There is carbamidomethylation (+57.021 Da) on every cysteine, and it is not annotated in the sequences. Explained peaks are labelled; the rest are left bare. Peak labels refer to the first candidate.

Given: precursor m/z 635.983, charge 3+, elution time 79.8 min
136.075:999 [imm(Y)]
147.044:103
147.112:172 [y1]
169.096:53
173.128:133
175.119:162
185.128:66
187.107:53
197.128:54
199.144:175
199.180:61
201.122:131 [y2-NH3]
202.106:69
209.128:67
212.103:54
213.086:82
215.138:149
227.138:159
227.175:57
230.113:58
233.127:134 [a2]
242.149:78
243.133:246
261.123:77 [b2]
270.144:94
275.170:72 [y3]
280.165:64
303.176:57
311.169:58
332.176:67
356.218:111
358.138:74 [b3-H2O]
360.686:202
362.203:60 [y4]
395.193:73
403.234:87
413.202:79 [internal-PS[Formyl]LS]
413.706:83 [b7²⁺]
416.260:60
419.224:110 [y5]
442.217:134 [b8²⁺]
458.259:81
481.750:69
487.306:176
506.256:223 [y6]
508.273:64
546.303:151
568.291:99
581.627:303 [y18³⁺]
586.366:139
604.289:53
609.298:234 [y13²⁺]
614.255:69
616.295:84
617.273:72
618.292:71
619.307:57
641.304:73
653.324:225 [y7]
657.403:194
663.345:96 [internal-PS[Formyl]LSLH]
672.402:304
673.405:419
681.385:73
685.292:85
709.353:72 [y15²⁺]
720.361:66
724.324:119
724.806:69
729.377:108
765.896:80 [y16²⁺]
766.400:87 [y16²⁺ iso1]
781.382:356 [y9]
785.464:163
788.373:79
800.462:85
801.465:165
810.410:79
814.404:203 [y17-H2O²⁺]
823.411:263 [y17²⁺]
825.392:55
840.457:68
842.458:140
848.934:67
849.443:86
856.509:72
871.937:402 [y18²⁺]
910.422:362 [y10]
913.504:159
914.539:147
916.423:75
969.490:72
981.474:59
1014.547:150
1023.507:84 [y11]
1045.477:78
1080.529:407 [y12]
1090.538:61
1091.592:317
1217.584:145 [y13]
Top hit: YPS[Formyl]LSLHGIEGAFSGSGAK
Probability: 90%
Other possibilities: none close
Mods: formylation on S3 | Formula: C85H128N22O28 | Theoretical neutral mass: 1904.9268 Da | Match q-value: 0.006

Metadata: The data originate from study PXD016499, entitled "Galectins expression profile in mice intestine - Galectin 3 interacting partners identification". Sample origin: Mus musculus. Conditions of this sample: strain: C57BL/6; material: jejunum enterocytes. Protease for the digest: trypsin. The method of fragmentation was HCD.